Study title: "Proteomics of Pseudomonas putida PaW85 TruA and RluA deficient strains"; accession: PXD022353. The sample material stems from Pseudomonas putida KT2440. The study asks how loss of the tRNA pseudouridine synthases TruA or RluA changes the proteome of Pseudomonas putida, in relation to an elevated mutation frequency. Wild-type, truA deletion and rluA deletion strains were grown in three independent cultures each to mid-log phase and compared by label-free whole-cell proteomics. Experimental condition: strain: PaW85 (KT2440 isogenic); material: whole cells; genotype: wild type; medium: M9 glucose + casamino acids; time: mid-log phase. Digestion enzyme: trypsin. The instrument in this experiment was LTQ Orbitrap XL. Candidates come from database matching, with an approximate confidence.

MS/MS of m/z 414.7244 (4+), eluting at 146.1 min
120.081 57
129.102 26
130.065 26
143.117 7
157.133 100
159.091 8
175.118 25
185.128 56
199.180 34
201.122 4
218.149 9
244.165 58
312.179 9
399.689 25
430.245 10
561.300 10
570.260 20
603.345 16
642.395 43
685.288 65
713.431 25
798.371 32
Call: FKDLGLAIIDEEHR
Certainty: fairly high, 90%
Alternatives: none close
Elemental formula: C74H118N20O23
Calculated mass: 1654.8679 Da
Precursor mass error: +0.4 ppm
Share of listed intensity explained: 36%
Organism: Pseudomonas putida
Peak identities: 120.081 -> imm F; 175.118 -> y(1); 312.179 -> y(2); 399.689 -> y(6)++; 561.300 -> b(5); 570.260 -> y(4); 685.288 -> y(5); 798.371 -> y(6)